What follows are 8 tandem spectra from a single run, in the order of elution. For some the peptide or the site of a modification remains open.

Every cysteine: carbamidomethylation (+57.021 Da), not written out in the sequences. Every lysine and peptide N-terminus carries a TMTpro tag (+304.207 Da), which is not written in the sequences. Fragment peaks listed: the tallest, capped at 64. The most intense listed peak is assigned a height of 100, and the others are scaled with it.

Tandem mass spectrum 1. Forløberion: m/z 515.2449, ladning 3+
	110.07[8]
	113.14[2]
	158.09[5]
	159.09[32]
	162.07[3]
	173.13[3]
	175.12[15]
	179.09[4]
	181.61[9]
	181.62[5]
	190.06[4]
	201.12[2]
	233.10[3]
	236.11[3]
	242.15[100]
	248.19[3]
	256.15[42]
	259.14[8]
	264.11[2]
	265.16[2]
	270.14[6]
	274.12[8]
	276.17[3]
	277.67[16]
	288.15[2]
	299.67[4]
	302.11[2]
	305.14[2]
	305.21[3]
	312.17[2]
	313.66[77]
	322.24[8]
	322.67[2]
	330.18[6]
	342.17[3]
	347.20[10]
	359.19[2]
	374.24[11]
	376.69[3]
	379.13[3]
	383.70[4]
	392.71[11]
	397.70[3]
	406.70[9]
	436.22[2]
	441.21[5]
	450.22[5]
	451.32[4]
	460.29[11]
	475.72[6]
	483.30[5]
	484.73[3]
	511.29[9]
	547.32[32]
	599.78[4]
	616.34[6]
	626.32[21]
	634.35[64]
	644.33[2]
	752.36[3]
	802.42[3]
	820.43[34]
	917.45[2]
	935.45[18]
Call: S[Phospho]HDWSSLATR
Match probability: 99%
PTMs: phosphorylation on S1
Source protein: Cullin-7 (CUL7, Q14999)
Residues: 1124-1133
Order not fixed by the main ion series: S1-H2
Assignments:
| m/z | ion |
|---|---|
| 175.12 | y1 |
| 276.17 | y2 |
| 347.20 | y3 |
| 460.29 | y4 |
| 547.32 | y5 |
| 634.35 | y6 |
| 820.43 | y7 |
| 935.45 | y8 |
| 305.14 | b2^2 |
| 158.09 | y1-NH3 |
| 259.14 | y2-NH3 |
| 330.18 | y3-NH3 |
| 265.16 | y5-H2O^2 |
| 616.34 | y6-H2O |
| 802.42 | y7-H2O |
| 917.45 | y8-H2O |
| 511.29 | b2-H3PO4 |
| 256.15 | b2-H3PO4^2 |
| 626.32 | b3-H3PO4 |
| 313.66 | b3-H3PO4^2 |
| 406.70 | b4-H3PO4^2 |
| 450.22 | b5-H3PO4^2 |
| 173.13 | int(SL-CO) |
| 201.12 | int(SL) |
| 270.14 | int(SSL-H2O) |
| 274.12 | int(WS) |
| 288.15 | int(SSL) |
| 302.11 | int(DW) |
| 359.19 | int(SSLA) |
| 110.07 | imm H |
| 159.09 | imm W |
| 305.21 | intact tag |

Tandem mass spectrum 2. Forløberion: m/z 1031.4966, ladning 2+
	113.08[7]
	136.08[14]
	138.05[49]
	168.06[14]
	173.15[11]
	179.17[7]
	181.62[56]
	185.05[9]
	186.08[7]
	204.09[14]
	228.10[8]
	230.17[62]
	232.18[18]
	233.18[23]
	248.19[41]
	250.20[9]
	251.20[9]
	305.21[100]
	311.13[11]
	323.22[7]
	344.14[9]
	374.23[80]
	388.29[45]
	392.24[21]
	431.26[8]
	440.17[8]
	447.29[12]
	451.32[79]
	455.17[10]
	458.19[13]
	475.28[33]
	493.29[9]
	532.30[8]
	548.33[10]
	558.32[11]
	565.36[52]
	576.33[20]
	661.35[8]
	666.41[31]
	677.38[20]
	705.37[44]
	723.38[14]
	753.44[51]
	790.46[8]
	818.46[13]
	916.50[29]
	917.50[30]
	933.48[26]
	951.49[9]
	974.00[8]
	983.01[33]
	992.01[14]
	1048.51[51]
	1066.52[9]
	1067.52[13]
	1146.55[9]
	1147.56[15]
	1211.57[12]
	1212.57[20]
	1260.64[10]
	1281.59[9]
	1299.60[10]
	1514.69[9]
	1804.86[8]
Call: STT[Phospho]ELDDYSTNK
Match probability: 95%
PTMs: phosphorylation on T3
Source protein: LIM domain only protein 7 (LMO7, Q8WWI1)
Residues: 1423-1434
Order not fixed by the main ion series: T3-L5
Assignments:
| m/z | ion |
|---|---|
| 451.32 | y1 |
| 565.36 | y2 |
| 666.41 | y3 |
| 753.44 | y4 |
| 916.50 | y5 |
| 1146.55 | y7 |
| 392.24 | b1 |
| 493.29 | b2 |
| 548.33 | y2-NH3 |
| 475.28 | b2-H2O |
| 576.33 | b3-H3PO4 |
| 705.37 | b4-H3PO4 |
| 818.46 | b5-H3PO4 |
| 933.48 | b6-H3PO4 |
| 1048.51 | b7-H3PO4 |
| 1211.57 | b8-H3PO4 |
| 344.14 | int(LDD) |
| 136.08 | imm Y |
| 305.21 | intact tag |
| 917.50 | y5+i |

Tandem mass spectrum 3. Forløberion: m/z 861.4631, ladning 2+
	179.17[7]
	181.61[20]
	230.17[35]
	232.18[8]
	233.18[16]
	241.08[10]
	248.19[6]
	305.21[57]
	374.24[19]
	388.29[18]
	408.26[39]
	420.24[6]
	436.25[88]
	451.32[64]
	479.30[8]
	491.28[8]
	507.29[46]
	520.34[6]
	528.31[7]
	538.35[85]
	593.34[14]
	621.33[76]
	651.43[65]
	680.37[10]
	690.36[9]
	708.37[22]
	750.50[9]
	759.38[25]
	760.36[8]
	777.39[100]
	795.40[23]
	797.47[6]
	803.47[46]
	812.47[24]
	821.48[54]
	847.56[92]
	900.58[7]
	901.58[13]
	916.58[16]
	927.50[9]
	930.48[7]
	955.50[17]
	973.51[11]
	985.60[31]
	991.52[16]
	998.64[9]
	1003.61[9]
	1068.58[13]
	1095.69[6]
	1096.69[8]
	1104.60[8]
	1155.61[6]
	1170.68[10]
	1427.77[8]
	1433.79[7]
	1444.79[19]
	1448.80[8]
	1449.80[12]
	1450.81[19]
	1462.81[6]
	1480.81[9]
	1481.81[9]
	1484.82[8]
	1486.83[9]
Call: MANSS[Phospho]PVLSK
Match probability: 99%
PTMs: phosphorylation on S5
Source protein: Pre-mRNA-splicing factor CWC25 homolog (CWC25, Q9NXE8)
Residues: 214-223
Order not fixed by the main ion series: none
Assignments:
| m/z | ion |
|---|---|
| 451.32 | y1 |
| 538.35 | y2 |
| 651.43 | y3 |
| 750.50 | y4 |
| 847.56 | y5 |
| 436.25 | b1 |
| 507.29 | b2 |
| 621.33 | b3 |
| 708.37 | b4 |
| 520.34 | y2-H2O |
| 916.58 | y6-H3PO4 |
| 1003.61 | y7-H3PO4 |
| 690.36 | b4-H2O |
| 777.39 | b5-H3PO4 |
| 973.51 | b7-H3PO4 |
| 408.26 | a1 |
| 479.30 | a2 |
| 593.34 | a3 |
| 680.37 | a4 |
| 812.47 | precursor-H3PO4^2 |
| 305.21 | intact tag |

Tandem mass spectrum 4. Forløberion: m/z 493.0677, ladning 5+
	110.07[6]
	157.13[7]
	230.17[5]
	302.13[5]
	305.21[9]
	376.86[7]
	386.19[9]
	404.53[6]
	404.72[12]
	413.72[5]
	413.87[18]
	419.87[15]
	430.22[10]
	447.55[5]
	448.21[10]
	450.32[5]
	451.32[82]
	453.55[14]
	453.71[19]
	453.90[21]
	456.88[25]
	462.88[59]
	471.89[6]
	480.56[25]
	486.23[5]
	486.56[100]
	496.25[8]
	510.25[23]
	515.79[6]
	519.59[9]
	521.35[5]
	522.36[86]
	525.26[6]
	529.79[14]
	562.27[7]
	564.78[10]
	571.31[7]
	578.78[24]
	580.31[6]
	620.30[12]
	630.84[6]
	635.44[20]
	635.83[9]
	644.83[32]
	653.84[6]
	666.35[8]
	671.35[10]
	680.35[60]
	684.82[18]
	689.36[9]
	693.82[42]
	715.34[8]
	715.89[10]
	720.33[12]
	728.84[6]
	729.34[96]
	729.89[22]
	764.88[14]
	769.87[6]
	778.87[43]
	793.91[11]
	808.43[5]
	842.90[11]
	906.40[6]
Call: YRS[Phospho]DIHTEAVQAALAK
Match probability: 99%
PTMs: phosphorylation on S3
Source protein: Disco-interacting protein 2 homolog B (DIP2B, Q9P265)
Residues: 98-113
Order not fixed by the main ion series: Y1-D4
Assignments:
| m/z | ion |
|---|---|
| 451.32 | y1 |
| 522.36 | y2 |
| 635.44 | y3 |
| 906.40 | b4 |
| 453.71 | b4^2 |
| 510.25 | b5^2 |
| 578.78 | b6^2 |
| 386.19 | b6^3 |
| 419.87 | b7^3 |
| 693.82 | b8^2 |
| 462.88 | b8^3 |
| 729.34 | b9^2 |
| 486.56 | b9^3 |
| 778.87 | b10^2 |
| 519.59 | b10^3 |
| 842.90 | b11^2 |
| 562.27 | b11^3 |
| 808.43 | b4-H3PO4 |
| 404.72 | b4-H3PO4^2 |
| 529.79 | b6-H3PO4^2 |
| 580.31 | b7-H3PO4^2 |
| 620.30 | b7-H2O^2 |
| 644.83 | b8-H3PO4^2 |
| 684.82 | b8-H2O^2 |
| 680.35 | b9-H3PO4^2 |
| 720.33 | b9-H2O^2 |
| 729.89 | b10-H3PO4^2 |
| 769.87 | b10-H2O^2 |
| 793.91 | b11-H3PO4^2 |
| 302.13 | int(TEA) |
| 110.07 | imm H |
| 305.21 | intact tag |

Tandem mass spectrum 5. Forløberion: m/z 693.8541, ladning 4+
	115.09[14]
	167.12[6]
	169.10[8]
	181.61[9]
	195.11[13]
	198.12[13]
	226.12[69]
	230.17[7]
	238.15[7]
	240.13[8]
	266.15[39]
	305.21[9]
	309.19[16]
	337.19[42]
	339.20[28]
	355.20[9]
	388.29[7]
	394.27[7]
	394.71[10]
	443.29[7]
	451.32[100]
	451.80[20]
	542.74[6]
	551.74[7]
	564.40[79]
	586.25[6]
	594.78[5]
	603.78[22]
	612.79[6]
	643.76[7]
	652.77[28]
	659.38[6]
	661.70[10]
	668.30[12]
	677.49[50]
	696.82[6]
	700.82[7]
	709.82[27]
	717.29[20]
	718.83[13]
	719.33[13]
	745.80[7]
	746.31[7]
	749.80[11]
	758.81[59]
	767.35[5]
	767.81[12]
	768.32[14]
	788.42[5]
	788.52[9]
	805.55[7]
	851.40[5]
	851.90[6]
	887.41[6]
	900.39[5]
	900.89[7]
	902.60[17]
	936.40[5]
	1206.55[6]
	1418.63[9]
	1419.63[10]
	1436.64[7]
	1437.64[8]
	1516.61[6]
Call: RES[Phospho]ESESDETPPAAPQLIK
Match probability: 70%
Other contenders: RESES[Phospho]ESDETPPAAPQLIK - 20%
Source protein: H/ACA ribonucleoprotein complex subunit DKC1 (DKC1, O60832)
Residues: 449-467
Assignments under the best match:
| m/z | ion |
|---|---|
| 451.32 | y1 |
| 564.40 | y2 |
| 677.49 | y3 |
| 805.55 | y4 |
| 902.60 | y5 |
| 451.80 | y5^2 |
| 551.74 | b6^2 |
| 652.77 | b8^2 |
| 717.29 | b9^2 |
| 767.81 | b10^2 |
| 900.39 | b13^2 |
| 788.52 | y4-NH3 |
| 443.29 | y5-NH3^2 |
| 659.38 | b3-H3PO4 |
| 788.42 | b4-H3PO4 |
| 394.71 | b4-H3PO4^2 |
| 542.74 | b6-H2O^2 |
| 586.25 | b7-H2O^2 |
| 1206.55 | b8-H3PO4 |
| 603.78 | b8-H3PO4^2 |
| 643.76 | b8-H2O^2 |
| 668.30 | b9-H3PO4^2 |
| 1436.64 | b10-H3PO4 |
| 1516.61 | b10-H2O |
| 718.83 | b10-H3PO4^2 |
| 758.81 | b10-H2O^2 |
| 767.35 | b11-H3PO4^2 |
| 851.40 | b13-H3PO4^2 |
| 167.12 | int(PP-CO) |
| 169.10 | int(PA) |
| 195.11 | int(PP) |
| 198.12 | int(PQ-CO) |
| 226.12 | int(PQ) |
| 240.13 | int(PAA) |
| 266.15 | int(PPA) |
| 337.19 | int(PPAA) |
| 339.20 | int(PQL) |
| 305.21 | intact tag |
| 719.33 | b10-H3PO4^2+i |
| 768.32 | b10^2+i |
| 851.90 | b13-H3PO4^2+i |
| 900.89 | b13^2+i |
| 1437.64 | b10-H3PO4+i |

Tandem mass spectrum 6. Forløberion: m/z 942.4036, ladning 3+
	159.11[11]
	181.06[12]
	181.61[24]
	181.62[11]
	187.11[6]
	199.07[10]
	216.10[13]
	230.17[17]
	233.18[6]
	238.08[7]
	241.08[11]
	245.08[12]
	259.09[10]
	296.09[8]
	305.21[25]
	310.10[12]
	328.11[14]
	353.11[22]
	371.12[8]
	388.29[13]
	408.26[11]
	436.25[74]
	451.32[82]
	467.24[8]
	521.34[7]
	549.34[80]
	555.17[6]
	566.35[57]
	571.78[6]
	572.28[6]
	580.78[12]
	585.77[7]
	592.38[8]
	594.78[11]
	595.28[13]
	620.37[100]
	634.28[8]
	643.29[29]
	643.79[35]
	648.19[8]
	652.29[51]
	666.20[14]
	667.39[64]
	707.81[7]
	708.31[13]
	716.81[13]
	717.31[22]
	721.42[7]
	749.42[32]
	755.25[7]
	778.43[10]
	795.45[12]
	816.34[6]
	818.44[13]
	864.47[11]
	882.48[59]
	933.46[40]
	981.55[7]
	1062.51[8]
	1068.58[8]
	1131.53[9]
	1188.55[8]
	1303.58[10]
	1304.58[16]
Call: MLAES[Phospho]DES[Phospho]GDEESVSQTDK
Match probability: 95%
PTMs: phosphorylation on S5 and phosphorylation on S8
Source protein: Oxysterol-binding protein 1 (OSBP, P22059)
Residues: 186-204
Order not fixed by the main ion series: S5-E12
Assignments:
| m/z | ion |
|---|---|
| 451.32 | y1 |
| 566.35 | y2 |
| 667.39 | y3 |
| 795.45 | y4 |
| 882.48 | y5 |
| 981.55 | y6 |
| 1068.58 | y7 |
| 436.25 | b1 |
| 549.34 | b2 |
| 620.37 | b3 |
| 749.42 | b4 |
| 778.43 | y4-NH3 |
| 864.47 | y5-H2O |
| 818.44 | b5-H3PO4 |
| 933.46 | b6-H3PO4 |
| 1062.51 | b7-H3PO4 |
| 408.26 | a1 |
| 521.34 | a2 |
| 592.38 | a3 |
| 721.42 | a4 |
| 159.11 | int(SV-CO) |
| 187.11 | int(SV) |
| 216.10 | int(SQ) |
| 241.08 | int(EE-H2O) |
| 245.08 | int(DE) |
| 259.09 | int(EE) |
| 305.21 | intact tag |

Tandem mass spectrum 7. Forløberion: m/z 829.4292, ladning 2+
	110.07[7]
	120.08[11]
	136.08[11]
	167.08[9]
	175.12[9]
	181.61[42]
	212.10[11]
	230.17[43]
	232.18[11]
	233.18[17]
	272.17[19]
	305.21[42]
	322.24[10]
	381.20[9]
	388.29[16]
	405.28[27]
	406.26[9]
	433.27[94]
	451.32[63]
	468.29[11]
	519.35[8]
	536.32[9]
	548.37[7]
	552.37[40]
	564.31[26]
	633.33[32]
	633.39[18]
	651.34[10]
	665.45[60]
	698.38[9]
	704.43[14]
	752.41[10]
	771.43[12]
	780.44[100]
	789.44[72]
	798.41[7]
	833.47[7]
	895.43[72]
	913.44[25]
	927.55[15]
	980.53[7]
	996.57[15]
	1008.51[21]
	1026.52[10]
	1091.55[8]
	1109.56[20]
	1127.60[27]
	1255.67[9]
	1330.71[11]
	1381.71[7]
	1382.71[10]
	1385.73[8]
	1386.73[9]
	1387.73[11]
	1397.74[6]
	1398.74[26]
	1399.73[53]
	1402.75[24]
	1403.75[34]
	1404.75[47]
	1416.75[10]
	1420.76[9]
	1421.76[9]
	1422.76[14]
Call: QMS[Phospho]FDLTK
Match probability: 99%
PTMs: phosphorylation on S3
Source protein: Kinase D-interacting substrate of 220 kDa (KIDINS220, Q9ULH0)
Residues: 916-923
Order not fixed by the main ion series: F4-D5
Assignments:
| m/z | ion |
|---|---|
| 451.32 | y1 |
| 552.37 | y2 |
| 665.45 | y3 |
| 927.55 | y5 |
| 433.27 | b1 |
| 564.31 | b2 |
| 996.57 | y6-H3PO4 |
| 1127.60 | y7-H3PO4 |
| 633.33 | b3-H3PO4 |
| 895.43 | b5-H3PO4 |
| 1008.51 | b6-H3PO4 |
| 1109.56 | b7-H3PO4 |
| 405.28 | a1 |
| 536.32 | a2 |
| 780.44 | precursor-H3PO4^2 |
| 120.08 | imm F |
| 305.21 | intact tag |

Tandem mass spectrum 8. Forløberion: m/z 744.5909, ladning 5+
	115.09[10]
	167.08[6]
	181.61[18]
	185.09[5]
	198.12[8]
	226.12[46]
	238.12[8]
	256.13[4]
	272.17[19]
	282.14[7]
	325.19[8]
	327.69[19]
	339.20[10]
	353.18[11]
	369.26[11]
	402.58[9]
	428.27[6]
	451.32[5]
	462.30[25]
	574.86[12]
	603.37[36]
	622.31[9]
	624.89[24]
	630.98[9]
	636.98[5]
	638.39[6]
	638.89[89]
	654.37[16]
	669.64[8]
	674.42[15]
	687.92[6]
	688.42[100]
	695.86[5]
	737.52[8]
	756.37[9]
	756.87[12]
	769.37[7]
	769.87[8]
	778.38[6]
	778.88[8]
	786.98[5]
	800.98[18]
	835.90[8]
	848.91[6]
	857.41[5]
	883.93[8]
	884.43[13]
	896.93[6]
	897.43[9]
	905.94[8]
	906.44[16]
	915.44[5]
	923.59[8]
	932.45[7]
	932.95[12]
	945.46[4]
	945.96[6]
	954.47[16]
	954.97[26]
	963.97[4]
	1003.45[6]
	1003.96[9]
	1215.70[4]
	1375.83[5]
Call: KWPQGAVPQLPPSAPATSEMTTT[Phospho]PERPR
Match probability: 60%
Other contenders: KWPQGAVPQLPPSAPATS[Phospho]EMTTTPERPR - 10%; KWPQGAVPQLPPSAPATSEMTT[Phospho]TPERPR - 10%; KWPQGAVPQLPPSAPATSEMT[Phospho]TTPERPR - 5%
Source protein: Multifunctional protein CAD (CAD, P27708)
Residues: 1811-1838
Assignments under the best match:
| m/z | ion |
|---|---|
| 272.17 | y2 |
| 428.27 | y3 |
| 654.37 | y5 |
| 327.69 | y5^2 |
| 1003.45 | y18^2 |
| 737.52 | b1 |
| 369.26 | b1^2 |
| 923.59 | b2 |
| 462.30 | b2^2 |
| 574.86 | b4^2 |
| 603.37 | b5^2 |
| 638.89 | b6^2 |
| 1375.83 | b7 |
| 688.42 | b7^2 |
| 800.98 | b9^2 |
| 778.38 | y14-H3PO4^2 |
| 857.41 | y16-H3PO4^2 |
| 905.94 | y17-H3PO4^2 |
| 954.47 | y18-H3PO4^2 |
| 167.08 | int(PS-H2O) |
| 185.09 | int(PS) |
| 198.12 | int(PQ-CO) |
| 226.12 | int(PQ) |
| 238.12 | int(PSA-H2O) |
| 256.13 | int(PSA) |
| 282.14 | int(PPS) |
| 325.19 | int(VPQ) |
| 339.20 | int(PQL) |
| 353.18 | int(PPSA) |
| 778.88 | y14-H3PO4^2+i |
| 906.44 | y17-H3PO4^2+i |
| 954.97 | y18-H3PO4^2+i |
| 1003.96 | y18^2+i |

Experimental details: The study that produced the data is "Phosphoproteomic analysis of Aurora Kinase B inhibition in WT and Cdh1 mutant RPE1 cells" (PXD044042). The sample was obtained from Homo sapiens. Recorded for this sample: strain: RPE1; material: cells; tmt mix: wild type and Cdh1 mutant, barasertib and untreated. Digest: trypsin. Fragmentation was carried out by HCD, with Orbitrap Eclipse as the instrument.